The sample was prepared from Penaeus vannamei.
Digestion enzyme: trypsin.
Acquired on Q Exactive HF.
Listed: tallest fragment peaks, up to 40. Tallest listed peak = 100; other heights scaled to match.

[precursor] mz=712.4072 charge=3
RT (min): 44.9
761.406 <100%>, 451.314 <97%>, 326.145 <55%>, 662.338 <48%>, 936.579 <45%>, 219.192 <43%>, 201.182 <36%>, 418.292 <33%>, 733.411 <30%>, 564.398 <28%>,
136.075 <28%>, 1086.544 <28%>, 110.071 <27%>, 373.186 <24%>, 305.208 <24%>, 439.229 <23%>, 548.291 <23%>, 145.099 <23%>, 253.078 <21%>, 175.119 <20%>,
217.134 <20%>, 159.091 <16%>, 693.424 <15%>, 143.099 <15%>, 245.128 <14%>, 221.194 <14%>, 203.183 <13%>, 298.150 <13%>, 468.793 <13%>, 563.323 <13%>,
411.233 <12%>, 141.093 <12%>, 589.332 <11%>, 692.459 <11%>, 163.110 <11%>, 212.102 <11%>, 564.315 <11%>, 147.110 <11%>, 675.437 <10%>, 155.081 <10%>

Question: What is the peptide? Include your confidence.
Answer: [+304.2054]-GADGGVPGGNLPFQIK[+304.2054] 99%

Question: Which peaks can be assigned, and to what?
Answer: 451.314 y1 +K[+304.2054], 564.398 y2 +I, 692.459 y3 +Q, 936.579 y5 +PF, 468.793 y5++, 548.291 b3 +[+304.2054]-GAD, 662.338 b5 +GG, 761.406 b6 +V, 1086.544 b10, 675.437 y3-NH3, 733.411 a6, 212.102 internal-PGG, 326.145 internal-PGGN, 373.186 internal-PFQ, 439.229 internal-PGGNL

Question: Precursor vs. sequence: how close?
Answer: The deviation from the calculated m/z of 712.4071 is +0.1 ppm.

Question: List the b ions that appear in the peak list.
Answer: b3, b5, b6 and b10.

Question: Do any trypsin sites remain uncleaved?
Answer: Missed cleavages: none.